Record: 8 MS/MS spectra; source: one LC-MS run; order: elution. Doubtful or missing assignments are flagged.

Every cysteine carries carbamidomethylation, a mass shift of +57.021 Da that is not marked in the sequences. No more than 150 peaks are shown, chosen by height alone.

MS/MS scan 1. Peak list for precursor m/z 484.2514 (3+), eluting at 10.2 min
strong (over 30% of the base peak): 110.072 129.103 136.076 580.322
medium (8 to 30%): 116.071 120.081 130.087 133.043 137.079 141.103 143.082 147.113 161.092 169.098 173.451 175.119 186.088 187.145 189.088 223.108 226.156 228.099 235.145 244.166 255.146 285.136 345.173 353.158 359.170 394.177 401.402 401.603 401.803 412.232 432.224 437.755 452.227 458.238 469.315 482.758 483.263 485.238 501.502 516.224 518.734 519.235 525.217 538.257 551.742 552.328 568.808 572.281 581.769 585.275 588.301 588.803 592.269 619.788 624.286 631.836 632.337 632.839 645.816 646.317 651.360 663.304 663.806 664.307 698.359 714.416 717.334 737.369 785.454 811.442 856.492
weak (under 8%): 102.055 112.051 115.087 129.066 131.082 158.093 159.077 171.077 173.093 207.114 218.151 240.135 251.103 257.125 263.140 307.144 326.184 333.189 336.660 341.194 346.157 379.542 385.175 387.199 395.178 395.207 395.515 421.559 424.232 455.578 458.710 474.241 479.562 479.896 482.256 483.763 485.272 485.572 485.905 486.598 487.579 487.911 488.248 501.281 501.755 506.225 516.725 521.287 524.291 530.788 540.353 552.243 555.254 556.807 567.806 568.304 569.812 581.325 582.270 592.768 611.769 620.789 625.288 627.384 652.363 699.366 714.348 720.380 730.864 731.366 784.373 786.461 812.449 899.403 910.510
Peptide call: STGASHVILGHSER [0.99]
Modified residues: none
Calculated monoisotopic mass: 1449.7324 Da
Bond coverage: 8 of 13
Fragment matches: 102.055: imm E | 110.072: imm H | 158.093: y1-NH3 | 161.092: a2 | 171.077: b2-H2O | 175.119: y1 | 189.088: b2 | 228.099: b3-H2O | 421.559: y12+++ | 524.291: y9++ | 567.806: y10++ | 568.304: y10++ M+1 | 585.275: y5 | 631.836: y12++ | 632.337: y12++ M+1 | 632.839: y12++ M+2 | 698.359: y6 | 699.366: y6 M+1 | 811.442: y7 | 812.449: y7 M+1 | 910.510: y8

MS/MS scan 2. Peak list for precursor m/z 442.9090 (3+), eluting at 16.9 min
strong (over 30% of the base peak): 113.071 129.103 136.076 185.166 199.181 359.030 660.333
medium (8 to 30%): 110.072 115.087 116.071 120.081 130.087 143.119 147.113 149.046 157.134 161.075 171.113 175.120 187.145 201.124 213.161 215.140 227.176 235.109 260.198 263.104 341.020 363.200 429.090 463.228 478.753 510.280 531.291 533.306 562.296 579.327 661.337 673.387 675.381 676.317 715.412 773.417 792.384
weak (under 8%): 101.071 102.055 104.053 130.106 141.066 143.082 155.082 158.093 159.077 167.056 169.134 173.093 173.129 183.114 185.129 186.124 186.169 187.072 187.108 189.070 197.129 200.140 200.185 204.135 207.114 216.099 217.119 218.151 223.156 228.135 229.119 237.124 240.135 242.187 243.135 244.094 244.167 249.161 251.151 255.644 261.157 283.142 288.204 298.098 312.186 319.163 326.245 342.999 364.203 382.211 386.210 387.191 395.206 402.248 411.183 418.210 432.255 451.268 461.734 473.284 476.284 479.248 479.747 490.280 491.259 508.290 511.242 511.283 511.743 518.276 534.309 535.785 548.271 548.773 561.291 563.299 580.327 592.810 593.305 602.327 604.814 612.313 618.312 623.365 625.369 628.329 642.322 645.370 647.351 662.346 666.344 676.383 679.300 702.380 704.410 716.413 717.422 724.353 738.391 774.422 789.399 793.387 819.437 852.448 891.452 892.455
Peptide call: HIGSLATNGITSR [0.90]
Modified residues: none
Calculated monoisotopic mass: 1325.7052 Da
Bond coverage: 10 of 12
Fragment matches: 110.072: imm H | 158.093: y1-NH3 | 175.120: y1 | 223.156: a2 | 251.151: b2 | 363.200: y3 | 364.203: y3 M+1 | 395.206: b4 | 476.284: y4 | 490.280: b5-H2O | 508.290: b5 | 510.280: y10++ | 533.306: y5 | 534.309: y5 M+1 | 579.327: b6 | 580.327: b6 M+1 | 647.351: y6 | 819.437: y8

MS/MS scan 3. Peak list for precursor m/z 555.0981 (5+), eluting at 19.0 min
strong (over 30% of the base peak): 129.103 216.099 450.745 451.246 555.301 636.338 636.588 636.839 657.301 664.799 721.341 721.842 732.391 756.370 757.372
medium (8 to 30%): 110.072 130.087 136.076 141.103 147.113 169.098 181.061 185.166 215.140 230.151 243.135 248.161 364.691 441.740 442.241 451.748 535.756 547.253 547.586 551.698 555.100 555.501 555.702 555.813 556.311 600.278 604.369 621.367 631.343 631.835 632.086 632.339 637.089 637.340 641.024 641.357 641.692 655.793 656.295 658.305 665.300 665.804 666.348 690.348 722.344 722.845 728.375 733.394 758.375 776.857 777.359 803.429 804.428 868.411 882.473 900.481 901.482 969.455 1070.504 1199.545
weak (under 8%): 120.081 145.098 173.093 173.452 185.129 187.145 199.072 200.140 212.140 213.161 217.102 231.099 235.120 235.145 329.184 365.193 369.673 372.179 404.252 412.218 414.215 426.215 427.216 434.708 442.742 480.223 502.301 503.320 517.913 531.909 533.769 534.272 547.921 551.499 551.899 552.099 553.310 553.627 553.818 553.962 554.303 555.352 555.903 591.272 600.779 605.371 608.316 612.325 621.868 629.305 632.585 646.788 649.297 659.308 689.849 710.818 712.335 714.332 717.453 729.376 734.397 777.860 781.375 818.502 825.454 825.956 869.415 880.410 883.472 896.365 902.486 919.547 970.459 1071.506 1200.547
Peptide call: TKPHCNIGTIGHVDHGKTTLTAAITK [0.90]
Modified residues: only the fixed ones
Calculated monoisotopic mass: 2770.4548 Da
Bond coverage: 12 of 25
Fragment matches: 110.072: imm H | 129.103: y1-H2O | 130.087: y1-NH3 | 147.113: y1 | 212.140: b2-H2O | 230.151: b2 | 248.161: y2 | 369.673: b6++ | 426.215: b7++ | 503.320: y5 | 551.499: precursor-H2O^5 | 551.698: precursor-NH3^5 | 551.899: precursor-NH3^5 M+1 | 552.099: precursor-NH3^5 M+2 | 555.100: precursor^5 | 555.301: precursor^5 M+1 | 555.501: precursor^5 M+2 | 555.702: precursor^5 M+3 | 604.369: y6 | 605.371: y6 M+1 | 621.367: y12++ | 621.868: y12++ M+1 | 641.024: y19+++ | 641.357: y19+++ M+1 | 641.692: y19+++ M+2 | 717.453: y7 | 818.502: y8 | 825.454: y16++ | 825.956: y16++ M+1 | 919.547: y9

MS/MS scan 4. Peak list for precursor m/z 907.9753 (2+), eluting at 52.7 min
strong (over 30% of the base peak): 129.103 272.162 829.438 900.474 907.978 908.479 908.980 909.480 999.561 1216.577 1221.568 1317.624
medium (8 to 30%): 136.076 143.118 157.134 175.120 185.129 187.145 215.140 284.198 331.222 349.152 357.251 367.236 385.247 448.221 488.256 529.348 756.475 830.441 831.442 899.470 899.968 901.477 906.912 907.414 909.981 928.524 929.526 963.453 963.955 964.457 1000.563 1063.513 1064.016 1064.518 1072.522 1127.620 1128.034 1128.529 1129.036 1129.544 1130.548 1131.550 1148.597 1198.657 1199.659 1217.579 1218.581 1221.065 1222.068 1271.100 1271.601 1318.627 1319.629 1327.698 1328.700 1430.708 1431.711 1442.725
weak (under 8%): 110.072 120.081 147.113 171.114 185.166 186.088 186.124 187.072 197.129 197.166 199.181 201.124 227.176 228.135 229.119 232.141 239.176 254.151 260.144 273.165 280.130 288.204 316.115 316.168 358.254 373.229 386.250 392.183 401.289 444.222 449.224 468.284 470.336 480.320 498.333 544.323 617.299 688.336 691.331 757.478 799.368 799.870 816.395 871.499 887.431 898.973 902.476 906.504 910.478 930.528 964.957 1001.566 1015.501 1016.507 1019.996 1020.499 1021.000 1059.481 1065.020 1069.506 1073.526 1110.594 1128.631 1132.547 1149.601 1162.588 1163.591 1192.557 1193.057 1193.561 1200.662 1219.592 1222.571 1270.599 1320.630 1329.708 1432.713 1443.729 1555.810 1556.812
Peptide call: TIGILTSGGDAPGMNAAIR [0.99]
Modified residues: none
Calculated monoisotopic mass: 1813.9356 Da
Bond coverage: 13 of 18
Fragment matches: 143.118: int(IG-CO) | 157.134: int(AI-CO) | 171.114: int(IG) | 175.120: y1 | 185.129: int(AI) | 186.088: int(NA) | 187.072: int(DA) | 187.145: a2 | 197.129: b2-H2O | 199.181: int(IL-CO) | 215.140: b2 | 227.176: int(IL) | 254.151: b3-H2O | 272.162: b3 | 273.165: b3 M+1 | 284.198: int(IGI) | 288.204: y2 | 357.251: a4 | 358.254: a4 M+1 | 367.236: b4-H2O | 385.247: b4 | 386.250: b4 M+1 | 470.336: a5 | 480.320: b5-H2O | 498.333: b5 | 544.323: y5 | 829.438: y8 | 830.441: y8 M+1 | 831.442: y8 M+2 | 898.973: precursor-H2O++ | 899.470: precursor-NH3++ | 899.968: precursor-NH3++ M+1 | 900.474: y9 | 901.477: y9 M+1 | 902.476: y9 M+2 | 907.978: precursor++ | 908.479: precursor++ M+1 | 908.980: precursor++ M+2 | 909.480: precursor++ M+3 | 1015.501: y10 | 1016.507: y10 M+1 | 1072.522: y11 | 1073.526: y11 M+1 | 1129.544: y12 | 1130.548: y12 M+1 | 1131.550: y12 M+2 | 1132.547: y12 M+3 | 1216.577: y13 | 1217.579: y13 M+1 | 1218.581: y13 M+2 | 1219.592: y13 M+3 | 1317.624: y14 | 1318.627: y14 M+1 | 1319.629: y14 M+2 | 1320.630: y14 M+3 | 1430.708: y15 | 1431.711: y15 M+1 | 1432.713: y15 M+2

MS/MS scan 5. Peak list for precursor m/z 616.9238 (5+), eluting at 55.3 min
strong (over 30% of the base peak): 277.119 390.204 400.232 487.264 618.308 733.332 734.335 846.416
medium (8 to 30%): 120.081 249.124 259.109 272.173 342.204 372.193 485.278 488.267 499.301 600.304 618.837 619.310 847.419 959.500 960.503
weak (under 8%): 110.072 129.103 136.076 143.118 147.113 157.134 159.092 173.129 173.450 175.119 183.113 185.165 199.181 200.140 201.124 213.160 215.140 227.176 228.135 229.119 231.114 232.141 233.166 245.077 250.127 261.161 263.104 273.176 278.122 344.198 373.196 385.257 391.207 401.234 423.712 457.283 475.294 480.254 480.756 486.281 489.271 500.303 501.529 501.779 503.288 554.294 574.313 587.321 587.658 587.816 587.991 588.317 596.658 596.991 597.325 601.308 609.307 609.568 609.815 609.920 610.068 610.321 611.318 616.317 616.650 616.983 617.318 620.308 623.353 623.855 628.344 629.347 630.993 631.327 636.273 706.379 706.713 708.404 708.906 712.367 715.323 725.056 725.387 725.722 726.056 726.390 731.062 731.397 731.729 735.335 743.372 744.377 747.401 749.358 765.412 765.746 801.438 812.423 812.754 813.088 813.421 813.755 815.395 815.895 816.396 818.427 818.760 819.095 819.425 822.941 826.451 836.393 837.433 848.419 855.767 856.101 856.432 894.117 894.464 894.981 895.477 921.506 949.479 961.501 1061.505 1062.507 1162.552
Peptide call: QVHEVLKEIDVHGIAHITGGGFDENIPR [0.90]
Modified residues: none
Calculated monoisotopic mass: 3079.5839 Da
Bond coverage: 10 of 27
Fragment matches: 110.072: imm H | 120.081: imm F | 175.119: y1 | 200.140: a2 | 228.135: b2 | 272.173: y2 | 273.176: y2 M+1 | 372.193: y6++ | 385.257: y3 | 499.301: y4 | 500.303: y4 M+1 | 587.321: b10-H2O++ | 587.816: b10-NH3++ | 588.317: b10-NH3++ M+1 | 628.344: y5 | 629.347: y5 M+1 | 731.062: b21+++ | 731.397: b21+++ M+1 | 731.729: b21+++ M+2 | 743.372: y6 | 744.377: y6 M+1 | 818.427: b23+++ | 818.760: b23+++ M+1 | 819.095: b23+++ M+2 | 819.425: b23+++ M+3 | 826.451: b15-NH3++ | 894.981: b16-NH3++ | 895.477: b16-NH3++ M+1 | 1061.505: y10 | 1062.507: y10 M+1 | 1162.552: y11

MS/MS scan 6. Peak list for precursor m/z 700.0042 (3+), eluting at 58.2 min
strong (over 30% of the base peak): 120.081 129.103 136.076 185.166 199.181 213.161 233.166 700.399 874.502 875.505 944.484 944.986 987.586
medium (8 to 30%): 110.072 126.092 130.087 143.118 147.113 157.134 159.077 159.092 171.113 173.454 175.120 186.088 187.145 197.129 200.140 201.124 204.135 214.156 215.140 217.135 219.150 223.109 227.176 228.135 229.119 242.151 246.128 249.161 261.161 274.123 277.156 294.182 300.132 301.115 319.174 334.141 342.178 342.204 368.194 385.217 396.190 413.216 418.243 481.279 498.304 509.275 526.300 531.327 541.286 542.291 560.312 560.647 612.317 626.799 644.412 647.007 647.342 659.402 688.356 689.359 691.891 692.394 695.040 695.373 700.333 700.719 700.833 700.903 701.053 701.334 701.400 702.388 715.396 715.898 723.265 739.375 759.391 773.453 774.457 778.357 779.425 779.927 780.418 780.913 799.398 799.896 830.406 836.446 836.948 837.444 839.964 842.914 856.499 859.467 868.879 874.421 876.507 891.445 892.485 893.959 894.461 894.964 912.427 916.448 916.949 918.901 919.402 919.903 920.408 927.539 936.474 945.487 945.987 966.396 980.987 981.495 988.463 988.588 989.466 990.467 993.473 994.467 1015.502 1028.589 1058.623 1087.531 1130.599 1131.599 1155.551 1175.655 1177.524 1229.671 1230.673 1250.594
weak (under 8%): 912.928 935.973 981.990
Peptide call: QLASYADVYVNDAFGTAHR [0.99]
Modified residues: none
Calculated monoisotopic mass: 2096.9916 Da
Bond coverage: 9 of 18
Fragment matches: 110.072: imm H | 120.081: imm F | 136.076: imm Y | 175.120: y1 | 214.156: a2 | 242.151: b2 | 301.115: int(NDA) | 334.141: int(DAF) | 541.286: y5 | 542.291: y5 M+1 | 688.356: y6 | 689.359: y6 M+1 | 759.391: y7 | 830.406: b8-H2O | 874.421: y8 | 988.463: y9 | 989.466: y9 M+1 | 990.467: y9 M+2 | 993.473: b9-H2O | 1087.531: y10 | 1250.594: y11

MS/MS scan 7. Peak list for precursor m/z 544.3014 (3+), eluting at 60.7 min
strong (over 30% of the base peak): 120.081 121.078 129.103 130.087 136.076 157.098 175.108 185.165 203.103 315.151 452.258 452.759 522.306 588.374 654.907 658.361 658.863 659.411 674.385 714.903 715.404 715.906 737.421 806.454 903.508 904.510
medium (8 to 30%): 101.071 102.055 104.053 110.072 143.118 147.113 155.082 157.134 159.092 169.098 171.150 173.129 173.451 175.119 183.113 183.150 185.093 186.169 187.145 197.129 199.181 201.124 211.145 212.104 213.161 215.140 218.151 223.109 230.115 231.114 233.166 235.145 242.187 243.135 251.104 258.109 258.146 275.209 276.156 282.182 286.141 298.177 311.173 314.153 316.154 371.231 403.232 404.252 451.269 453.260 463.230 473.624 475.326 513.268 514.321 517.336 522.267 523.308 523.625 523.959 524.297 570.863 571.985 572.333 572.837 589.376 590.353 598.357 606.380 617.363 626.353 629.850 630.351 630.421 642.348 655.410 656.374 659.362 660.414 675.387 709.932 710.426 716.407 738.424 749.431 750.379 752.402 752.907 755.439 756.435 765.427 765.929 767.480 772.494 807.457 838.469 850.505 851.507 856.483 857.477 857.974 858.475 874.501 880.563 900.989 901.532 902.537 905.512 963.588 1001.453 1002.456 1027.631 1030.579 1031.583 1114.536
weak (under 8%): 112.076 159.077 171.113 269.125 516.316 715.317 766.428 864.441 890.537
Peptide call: TTLGDLEELAALKEK [0.75]; else TTLGDIEELAALKEK [0.20]
Fragment matches (top candidate): 102.055: imm E | 129.103: y1-H2O | 130.087: y1-NH3 | 147.113: y1 | 175.108: a2 | 185.093: b2-H2O | 203.103: b2 | 258.146: y2-H2O | 276.156: y2 | 286.141: int(LGD) | 298.177: b3-H2O | 371.231: int(LKE) | 404.252: y3 | 451.269: y8++ | 517.336: y4 | 572.333: y10++ | 572.837: y10++ M+1 | 588.374: y5 | 589.376: y5 M+1 | 629.850: y11++ | 630.351: y11++ M+1 | 658.361: y12++ | 658.863: y12++ M+1 | 659.362: y12++ M+2 | 659.411: y6 | 660.414: y6 M+1 | 714.903: y13++ | 715.404: y13++ M+1 | 715.906: y13++ M+2 | 716.407: y13++ M+3 | 765.427: y14++ | 765.929: y14++ M+1 | 766.428: y14++ M+2 | 772.494: y7 | 901.532: y8 | 902.537: y8 M+1 | 1030.579: y9 | 1031.583: y9 M+1
Likely interfering peptide: IVYSPIHGTGGMLIFDSLKK (4+, m/z 544.80): 213.161: b2 | 275.209: y2 | 475.326: y4 | 590.353: y5 | 737.421: y6 | 850.505: y7 | 963.588: y8

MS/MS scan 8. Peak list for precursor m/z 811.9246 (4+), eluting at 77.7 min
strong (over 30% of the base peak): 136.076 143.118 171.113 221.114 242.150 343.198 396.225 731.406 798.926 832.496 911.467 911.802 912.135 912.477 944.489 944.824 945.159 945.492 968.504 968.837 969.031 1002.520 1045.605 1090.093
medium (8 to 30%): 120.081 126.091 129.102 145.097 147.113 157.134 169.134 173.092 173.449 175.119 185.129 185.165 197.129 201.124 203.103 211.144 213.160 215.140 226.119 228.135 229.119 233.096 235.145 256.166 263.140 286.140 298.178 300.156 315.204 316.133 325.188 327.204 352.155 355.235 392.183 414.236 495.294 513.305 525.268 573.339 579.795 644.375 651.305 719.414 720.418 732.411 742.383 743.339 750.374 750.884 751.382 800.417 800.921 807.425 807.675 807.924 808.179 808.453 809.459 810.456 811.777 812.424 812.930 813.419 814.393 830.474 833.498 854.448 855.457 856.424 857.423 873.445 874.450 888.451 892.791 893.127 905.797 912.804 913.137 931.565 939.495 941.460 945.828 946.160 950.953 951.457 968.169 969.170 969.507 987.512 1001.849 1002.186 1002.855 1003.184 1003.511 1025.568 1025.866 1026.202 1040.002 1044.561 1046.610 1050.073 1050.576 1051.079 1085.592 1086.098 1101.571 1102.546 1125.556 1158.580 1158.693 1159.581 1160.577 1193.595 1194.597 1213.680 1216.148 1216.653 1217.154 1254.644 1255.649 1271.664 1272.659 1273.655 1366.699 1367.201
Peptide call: GLATAVGDEGGFAPKLEGTEDALNVIMEAIKK [0.99]
Modified residues: none
Calculated monoisotopic mass: 3243.6697 Da
Bond coverage: 14 of 31
Fragment matches: 120.081: imm F | 129.102: y1-H2O | 143.118: a2 | 145.097: int(AT-CO) | 147.113: y1 | 157.134: int(LA-CO) | 171.113: b2 | 173.092: int(AT) | 185.129: int(LA) | 185.165: int(VI-CO) | 213.160: int(VI) | 228.135: int(LN) | 242.150: b3 | 300.156: int(LEG) | 315.204: a4 | 325.188: b4-H2O | 327.204: int(LNV) | 343.198: b4 | 396.225: b5-H2O | 414.236: b5 | 495.294: b6-H2O | 513.305: b6 | 719.414: y6 | 720.418: y6 M+1 | 807.675: precursor-NH3++++ | 807.924: y15-NH3++ | 814.393: b9 | 832.496: y7 | 833.498: y7 M+1 | 911.467: y26+++ | 911.802: y26+++ M+1 | 912.135: y26+++ M+2 | 912.477: y26+++ M+3 | 931.565: y8 | 944.489: y27+++ | 944.824: y27+++ M+1 | 945.159: y27+++ M+2 | 945.492: y27+++ M+3 | 968.169: y28+++ | 968.504: y28+++ M+1 | 968.837: y28+++ M+2 | 969.170: y28+++ M+3 | 1001.849: y29+++ | 1002.186: y29+++ M+1 | 1002.520: y29+++ M+2 | 1002.855: y29+++ M+3 | 1045.605: y9 | 1046.610: y9 M+1 | 1050.073: y19++ | 1050.576: y19++ M+1 | 1051.079: y19++ M+2 | 1085.592: y20++ | 1086.098: y20++ M+1 | 1158.693: y10 | 1216.148: y23++ | 1216.653: y23++ M+1 | 1217.154: y23++ M+2 | 1254.644: b26-H2O++ | 1271.664: y24-H2O++ | 1366.699: y26++ | 1367.201: y26++ M+1

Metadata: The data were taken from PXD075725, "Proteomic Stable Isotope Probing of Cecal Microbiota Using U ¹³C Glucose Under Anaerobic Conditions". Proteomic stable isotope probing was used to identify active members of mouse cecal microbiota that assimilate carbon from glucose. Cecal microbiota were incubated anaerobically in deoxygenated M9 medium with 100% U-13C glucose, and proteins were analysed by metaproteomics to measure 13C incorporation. The protease used was trypsin. Run on Orbitrap Fusion Lumos, fragmented with HCD.